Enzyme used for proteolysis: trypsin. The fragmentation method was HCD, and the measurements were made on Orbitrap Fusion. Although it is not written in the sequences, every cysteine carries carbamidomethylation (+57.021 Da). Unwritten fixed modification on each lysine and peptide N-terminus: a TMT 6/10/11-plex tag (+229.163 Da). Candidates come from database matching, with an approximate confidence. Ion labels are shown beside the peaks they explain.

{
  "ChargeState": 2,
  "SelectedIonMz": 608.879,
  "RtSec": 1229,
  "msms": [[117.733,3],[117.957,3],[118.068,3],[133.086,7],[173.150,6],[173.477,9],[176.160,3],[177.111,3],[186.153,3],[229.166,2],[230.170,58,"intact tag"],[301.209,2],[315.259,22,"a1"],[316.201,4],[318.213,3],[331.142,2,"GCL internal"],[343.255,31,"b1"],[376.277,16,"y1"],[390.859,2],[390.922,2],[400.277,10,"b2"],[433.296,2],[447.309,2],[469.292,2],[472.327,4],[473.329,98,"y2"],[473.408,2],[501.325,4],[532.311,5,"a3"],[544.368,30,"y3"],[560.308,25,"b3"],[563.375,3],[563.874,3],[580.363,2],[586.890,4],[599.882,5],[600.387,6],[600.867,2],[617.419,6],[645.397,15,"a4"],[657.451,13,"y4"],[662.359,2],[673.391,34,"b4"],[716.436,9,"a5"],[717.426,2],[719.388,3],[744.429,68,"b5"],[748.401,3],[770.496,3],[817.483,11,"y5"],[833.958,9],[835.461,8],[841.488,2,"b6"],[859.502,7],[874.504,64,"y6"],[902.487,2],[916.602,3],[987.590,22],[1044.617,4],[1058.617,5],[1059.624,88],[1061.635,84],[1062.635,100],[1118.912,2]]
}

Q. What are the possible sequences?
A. IGCLAPK - 99%

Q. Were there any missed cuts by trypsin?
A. There are none.

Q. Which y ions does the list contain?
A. y1, y2, y3, y4, y5 and y6.

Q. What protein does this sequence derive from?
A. cGMP-dependent protein kinase (CL-PK2, Q9FXQ0), residues 479 to 485; the same sequence is also encoded elsewhere (other genes: 2).